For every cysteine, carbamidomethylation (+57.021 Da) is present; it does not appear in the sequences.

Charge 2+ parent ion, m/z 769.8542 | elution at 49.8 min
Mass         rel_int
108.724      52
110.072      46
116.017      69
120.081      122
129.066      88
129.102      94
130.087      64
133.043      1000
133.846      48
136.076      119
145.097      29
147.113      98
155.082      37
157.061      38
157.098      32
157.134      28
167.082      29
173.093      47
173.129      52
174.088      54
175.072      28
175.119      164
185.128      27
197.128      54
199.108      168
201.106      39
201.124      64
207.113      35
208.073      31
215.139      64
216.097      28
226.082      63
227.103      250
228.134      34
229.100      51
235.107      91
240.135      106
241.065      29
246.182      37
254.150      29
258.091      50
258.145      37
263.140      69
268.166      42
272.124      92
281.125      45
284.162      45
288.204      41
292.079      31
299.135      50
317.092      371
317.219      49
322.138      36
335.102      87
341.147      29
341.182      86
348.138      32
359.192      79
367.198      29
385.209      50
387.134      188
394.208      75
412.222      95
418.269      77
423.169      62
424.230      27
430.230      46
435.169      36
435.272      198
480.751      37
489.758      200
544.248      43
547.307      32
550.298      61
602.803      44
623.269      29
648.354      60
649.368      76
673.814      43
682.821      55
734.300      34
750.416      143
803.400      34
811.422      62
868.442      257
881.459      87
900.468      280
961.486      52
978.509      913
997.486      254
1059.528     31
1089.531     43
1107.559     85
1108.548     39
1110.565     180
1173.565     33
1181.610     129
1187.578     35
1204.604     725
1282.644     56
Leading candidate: SSCPEPMTVDFIR - 99%
Molecular formula: C65H103N17O22S2 | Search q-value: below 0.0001 | Residues the ladder does not order: none
Fragment annotation:
mz,ion
120.08,immonium F
133.04,immonium C(cam)
157.06,b2-18
175.07,b2
175.12,y1
288.20,y2
317.09,b3-18
335.10,b3
367.20,y6-17^2+
387.13,internal CPE
435.27,y3
480.75,y8-18^2+
489.76,y8^2+
544.25,internal PMTVD
550.30,y4
602.80,y10^2+
649.37,y5
673.81,y11-18^2+
682.82,y11^2+
750.42,y6
881.46,y7
961.49,y8-17
978.51,y8
1107.56,y9
1187.58,y10-17
1204.60,y10
Likely interfering peptide: GSLTALEGYTETAVK, 2+, precursor 770.40. Ions: y1 147.11, y2 246.18, b3 258.15, y3 317.22, b4 359.19, y4 418.27, b5 430.23, y5 547.31, y6 648.35, y7 811.42, y8 868.44, y9 997.49, y10 1110.57, y11 1181.61

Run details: The digestion used trypsin. Which fragmentation method? HCD.